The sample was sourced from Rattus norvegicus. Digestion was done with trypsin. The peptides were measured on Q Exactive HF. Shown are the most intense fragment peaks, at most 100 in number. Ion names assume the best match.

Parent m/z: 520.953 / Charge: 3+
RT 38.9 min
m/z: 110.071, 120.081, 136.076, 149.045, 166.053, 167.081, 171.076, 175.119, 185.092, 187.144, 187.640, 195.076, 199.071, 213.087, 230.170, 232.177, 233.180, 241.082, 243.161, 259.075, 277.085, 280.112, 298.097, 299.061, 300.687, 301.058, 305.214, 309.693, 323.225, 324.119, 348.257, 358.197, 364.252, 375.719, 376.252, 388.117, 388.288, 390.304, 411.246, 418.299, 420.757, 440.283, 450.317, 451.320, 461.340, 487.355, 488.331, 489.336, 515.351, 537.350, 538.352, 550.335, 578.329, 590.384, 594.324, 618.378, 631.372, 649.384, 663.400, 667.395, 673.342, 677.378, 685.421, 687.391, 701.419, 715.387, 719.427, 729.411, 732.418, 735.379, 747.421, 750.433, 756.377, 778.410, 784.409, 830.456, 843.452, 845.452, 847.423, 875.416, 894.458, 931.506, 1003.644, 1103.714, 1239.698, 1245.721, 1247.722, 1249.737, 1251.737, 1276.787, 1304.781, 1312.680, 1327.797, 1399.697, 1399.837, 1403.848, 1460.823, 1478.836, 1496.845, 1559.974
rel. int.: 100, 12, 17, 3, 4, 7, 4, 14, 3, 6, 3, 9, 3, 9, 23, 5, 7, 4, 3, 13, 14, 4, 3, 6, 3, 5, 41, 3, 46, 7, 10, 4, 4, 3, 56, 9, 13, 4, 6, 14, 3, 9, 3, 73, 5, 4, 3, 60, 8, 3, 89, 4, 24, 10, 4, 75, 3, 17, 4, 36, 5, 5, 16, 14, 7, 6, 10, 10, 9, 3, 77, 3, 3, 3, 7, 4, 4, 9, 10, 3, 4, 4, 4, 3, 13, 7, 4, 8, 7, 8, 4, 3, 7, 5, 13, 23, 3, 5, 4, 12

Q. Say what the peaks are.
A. 259.075 internal EM(ox)-H2O | 277.085 internal EM(ox) | 305.214 whole tag | 348.257 a1 | 376.252 b1 | 451.320 y1 | 461.340 a2 | 489.336 b2 | 538.352 y2 | 590.384 a3 | 618.378 b3 | 649.384 y3-H2O | 667.395 y3 | 719.427 a4 | 729.411 b4-H2O | 747.421 b4 | 750.433 y4-CH4SO | 830.456 b5-CH4SO | 894.458 b5

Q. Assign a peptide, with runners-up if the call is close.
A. (tmtpro)-ALEEM(ox)ESK(tmtpro)
Reliability: near certain

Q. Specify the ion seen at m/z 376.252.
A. m/z 376.252 is assigned as b1, that is, the first residue (A), charge 1+.

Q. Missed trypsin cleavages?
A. None were missed.

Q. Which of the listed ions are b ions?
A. b1, b2, b3, b4 and b5.